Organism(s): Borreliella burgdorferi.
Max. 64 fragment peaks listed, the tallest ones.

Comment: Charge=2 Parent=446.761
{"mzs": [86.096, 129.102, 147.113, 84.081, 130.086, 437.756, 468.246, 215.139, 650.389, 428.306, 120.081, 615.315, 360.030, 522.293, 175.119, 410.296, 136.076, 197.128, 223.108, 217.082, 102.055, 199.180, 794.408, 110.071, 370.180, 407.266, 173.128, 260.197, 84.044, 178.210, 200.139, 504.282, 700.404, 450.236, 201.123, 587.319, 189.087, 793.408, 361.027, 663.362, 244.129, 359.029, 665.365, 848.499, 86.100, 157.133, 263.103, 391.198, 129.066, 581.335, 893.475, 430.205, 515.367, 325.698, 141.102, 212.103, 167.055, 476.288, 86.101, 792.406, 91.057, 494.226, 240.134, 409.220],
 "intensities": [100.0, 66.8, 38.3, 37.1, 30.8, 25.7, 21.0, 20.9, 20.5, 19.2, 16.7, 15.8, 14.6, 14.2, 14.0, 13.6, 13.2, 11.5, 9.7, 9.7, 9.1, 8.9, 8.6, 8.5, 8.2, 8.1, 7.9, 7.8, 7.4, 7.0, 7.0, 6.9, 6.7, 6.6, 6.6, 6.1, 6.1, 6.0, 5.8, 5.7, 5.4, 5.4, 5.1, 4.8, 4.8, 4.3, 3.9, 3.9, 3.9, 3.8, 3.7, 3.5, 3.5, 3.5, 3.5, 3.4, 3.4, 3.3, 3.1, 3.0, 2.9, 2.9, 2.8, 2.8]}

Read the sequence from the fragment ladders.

Taking the precursor at m/z 446.761 with its charge of 2+, we get a neutral mass of 891.507 Da.

y series read C-terminus first; origin at water plus a proton (19.018):
y1 147.113: +128.095 = K
y2 260.197: +113.084 = L/I
y3 407.266: +147.069 = F
y4 522.293: +115.027 = tentatively D
y5 650.389: +128.096 = K
Gap from the last y ion to MH+: 242.13 = possibly E + L/I, or K + N (order not shown)

Partial sequence: {242.13}K{115.027}FLK. Read L as L or I.

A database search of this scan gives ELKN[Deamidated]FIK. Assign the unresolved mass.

242.13 = EL (calculated 242.127)
115.027 = N[Deamidated] (calculated 115.027)
The whole peptide comes to 891.507 Da, against 891.507 measured.

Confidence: 0.99
Peak annotations: 86.096 (imm L/I), 129.102 (y1-H2O), 147.113 (y1), 84.081 (imm K-NH3), 130.086 (y1-NH3), 437.756 (parent-H2O++), 468.246 (b4-H2O), 215.139 (a2), 650.389 (y5), 120.081 (imm F), 615.315 (b5-H2O), 522.293 (y4), 102.055 (a1), 407.266 (y3), 260.197 (y2), 84.044 (imm E-H2O), 504.282 (y4-H2O), 244.129 (internal-KN[Deamidated]), 263.103 (internal-N[Deamidated]F), 391.198 (internal-KN[Deamidated]F), 325.698 (y5++)